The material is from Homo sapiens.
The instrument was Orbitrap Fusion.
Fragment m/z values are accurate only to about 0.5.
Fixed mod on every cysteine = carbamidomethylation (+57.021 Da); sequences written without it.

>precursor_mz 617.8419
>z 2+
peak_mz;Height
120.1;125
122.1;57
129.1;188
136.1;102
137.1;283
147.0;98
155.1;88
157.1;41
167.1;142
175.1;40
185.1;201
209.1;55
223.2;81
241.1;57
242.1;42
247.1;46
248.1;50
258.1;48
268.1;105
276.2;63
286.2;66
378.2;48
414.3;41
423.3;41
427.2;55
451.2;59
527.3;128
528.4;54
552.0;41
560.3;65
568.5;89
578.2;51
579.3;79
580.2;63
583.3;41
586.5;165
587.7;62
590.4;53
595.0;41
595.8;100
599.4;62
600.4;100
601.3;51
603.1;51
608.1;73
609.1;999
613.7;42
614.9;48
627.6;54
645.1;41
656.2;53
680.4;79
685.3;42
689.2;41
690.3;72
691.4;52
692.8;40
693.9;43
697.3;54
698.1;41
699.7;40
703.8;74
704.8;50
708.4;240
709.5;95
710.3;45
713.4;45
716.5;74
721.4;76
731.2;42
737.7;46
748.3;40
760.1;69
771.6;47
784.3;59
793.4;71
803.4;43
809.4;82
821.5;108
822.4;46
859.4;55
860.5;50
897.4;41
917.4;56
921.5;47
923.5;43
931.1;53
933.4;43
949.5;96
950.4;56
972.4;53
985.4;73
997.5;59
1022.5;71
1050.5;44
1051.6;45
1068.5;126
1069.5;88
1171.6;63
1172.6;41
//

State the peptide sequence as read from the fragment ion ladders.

Precursor: m/z 617.8419; charge: 2+; neutral mass: 1233.669 Da.

We read the y series from the C-terminus, starting from water plus a proton (19.018):
y 185.1: +166.1 = a stretch that the mass alone does not identify
y 286.2: +101.1 = T
y 414.3: +128.1 = K/Q
y 527.3: +113.0 = L/I
y 784.3: +257.0 = a gap, perhaps A + W, or C(+57.02) + P, or E + K/Q, or R + T
y 897.4: +113.1 = L/I
y 1068.5: +171.1 = a gap, perhaps G + N
MH+ - last y ion: 166.2 = a stretch that the mass alone does not identify

b fragments, read from the N-terminus, starting with one proton (1.007):
b 451.2: +450.2 = a stretch that the mass alone does not identify
b 579.3: +128.1 = K/Q
b 708.4: +129.1 = E
b 821.5: +113.1 = L/I
b 949.5: +128.0 = K/Q
The gap from the last b ion to the whole peptide (MH+, less water) is 267.2, which corresponds to a stretch that the mass alone does not identify

What the steps support is [166.2 Da][171.1 Da]L(K/Q)EL(K/Q)T[166.1 Da]; they leave the rest open. L stands for leucine or isoleucine, which have the same mass.

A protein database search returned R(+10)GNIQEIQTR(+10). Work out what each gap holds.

166.2 = R(+10) (calculated 166.109)
171.1 = GN (calculated 171.064)
166.1 = R(+10) (calculated 166.109)
Total: 1233.669 Da calculated, 1233.669 Da from the precursor.

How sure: 99%
Ions assigned:
| m/z | ion |
|---|---|
| 609.1 | precursor-H2O++ |
| 708.4 | b6+ |
| 185.1 | y1+ |
| 167.1 | y1-H2O+ |
| 527.3 | y4+ |
| 1068.5 | y9+ |
| 821.5 | b7+ |
| 268.1 | y2-H2O+ |
| 949.5 | b8+ |
| 709.5 | b6+ isotope |
| 1069.5 | y9+ isotope |
| 579.3 | b5+ |
| 680.4 | a6+ |
| 690.3 | b6-H2O+ |
| 286.2 | y2+ |
| 451.2 | b4+ |
| 784.3 | y6+ |
| 950.4 | b8+ isotope |
| 528.4 | y4+ isotope |
| 921.5 | a8+ |
| 822.4 | b7+ isotope |
| 1051.6 | y9-NH3+ |
| 803.4 | b7-H2O+ |
| 423.3 | a4+ |
| 897.4 | y7+ |
| 414.3 | y3+ |